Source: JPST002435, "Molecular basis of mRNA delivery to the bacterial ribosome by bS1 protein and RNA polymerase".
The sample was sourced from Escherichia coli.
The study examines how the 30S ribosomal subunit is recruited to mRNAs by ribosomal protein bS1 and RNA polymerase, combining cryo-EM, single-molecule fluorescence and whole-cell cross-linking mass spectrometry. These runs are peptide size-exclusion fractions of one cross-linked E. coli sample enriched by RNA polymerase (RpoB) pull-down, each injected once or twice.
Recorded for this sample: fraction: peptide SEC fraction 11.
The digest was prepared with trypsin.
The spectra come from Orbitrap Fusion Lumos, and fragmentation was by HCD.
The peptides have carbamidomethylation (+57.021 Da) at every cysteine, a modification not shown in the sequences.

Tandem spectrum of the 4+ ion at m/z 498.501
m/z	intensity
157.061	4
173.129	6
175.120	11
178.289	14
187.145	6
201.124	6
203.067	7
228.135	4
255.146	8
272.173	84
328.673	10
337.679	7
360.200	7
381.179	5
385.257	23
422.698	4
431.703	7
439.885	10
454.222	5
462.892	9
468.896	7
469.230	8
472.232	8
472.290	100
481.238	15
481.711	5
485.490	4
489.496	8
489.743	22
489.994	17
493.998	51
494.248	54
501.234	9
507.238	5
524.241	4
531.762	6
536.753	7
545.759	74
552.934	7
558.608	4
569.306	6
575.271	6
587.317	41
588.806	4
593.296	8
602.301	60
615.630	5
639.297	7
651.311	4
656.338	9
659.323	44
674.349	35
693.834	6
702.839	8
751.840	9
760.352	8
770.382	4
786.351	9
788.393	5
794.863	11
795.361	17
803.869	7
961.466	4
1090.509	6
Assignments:
173.129  int(TV-CO)
175.120  y1
201.124  int(TV)
203.067  int(SD)
228.135  y4-NH3^2
255.146  y2-NH3
272.173  y2
328.673  y6-H2O^2
337.679  y6^2
381.179  b6^2
385.257  y3
422.698  b7-H2O^2
431.703  b7^2
439.885  b11^3
468.896  b12^3
469.230  b12^3 13C
472.232  b8-H2O^2
472.290  y4
481.238  b8^2
493.998  precursor-H2O^4
494.248  precursor-NH3^4
507.238  b13^3
536.753  b9-H2O^2
545.759  b9^2
569.306  y5-H2O
575.271  b5
587.317  y5
593.296  b10-H2O^2
602.301  b10^2
656.338  y6-H2O
659.323  b11^2
674.349  y6
693.834  b12-H2O^2
702.839  b12^2
751.840  b13-NH3^2
760.352  b13^2
770.382  y7-H2O
788.393  y7
794.863  b14-H2O^2
795.361  b14-NH3^2
803.869  b14^2
961.466  b8
1090.509  b9
Putative peptide: KHN[+0.9840]GHWTVELNSDSIPR
Assignment confidence: 90%
PTMs: deamidation on N3 | Calculated mass: 1989.9657 Da | Share of listed intensity explained: 84% | Bond coverage: 12 of 16 | Organism: Escherichia coli | Precursor neutral mass: 1989.975 Da | Order not shown by the fragments: K1-H5